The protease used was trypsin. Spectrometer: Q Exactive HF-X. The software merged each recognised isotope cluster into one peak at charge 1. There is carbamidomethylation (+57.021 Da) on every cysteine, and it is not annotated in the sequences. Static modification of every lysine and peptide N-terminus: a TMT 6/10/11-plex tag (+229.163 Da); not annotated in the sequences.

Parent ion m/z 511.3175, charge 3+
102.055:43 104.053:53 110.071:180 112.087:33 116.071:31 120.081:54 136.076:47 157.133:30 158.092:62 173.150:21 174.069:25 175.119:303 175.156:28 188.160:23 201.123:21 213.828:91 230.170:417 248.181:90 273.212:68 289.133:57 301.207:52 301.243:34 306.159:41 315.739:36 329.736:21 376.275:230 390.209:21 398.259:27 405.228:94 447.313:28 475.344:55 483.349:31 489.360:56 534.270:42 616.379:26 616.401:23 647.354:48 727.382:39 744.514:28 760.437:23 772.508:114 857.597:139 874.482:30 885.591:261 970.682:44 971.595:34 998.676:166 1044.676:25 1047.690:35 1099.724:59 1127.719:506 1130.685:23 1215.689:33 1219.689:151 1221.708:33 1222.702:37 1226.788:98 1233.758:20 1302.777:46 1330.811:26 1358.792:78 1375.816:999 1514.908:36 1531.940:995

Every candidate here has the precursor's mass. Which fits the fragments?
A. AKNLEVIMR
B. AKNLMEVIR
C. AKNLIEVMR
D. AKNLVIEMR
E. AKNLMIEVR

C = AKNLIEVMR.

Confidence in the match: 0.99
Peaks accounted for:
102.055,immonium E
104.053,immonium M
112.087,immonium R-17
158.092,y1-17
175.119,y1
230.170,tag ion
273.212,a1
289.133,y2-17
301.207,b1
306.159,y2
329.736,b2(2+)
405.228,y3
534.270,y4
616.379,y8(2+)
647.354,y5
744.514,a3
760.437,y6
772.508,b3
857.597,a4
874.482,y7
885.591,b4
970.682,a5
998.676,b5
1099.724,a6
1127.719,b6
1226.788,b7
1531.940,precursor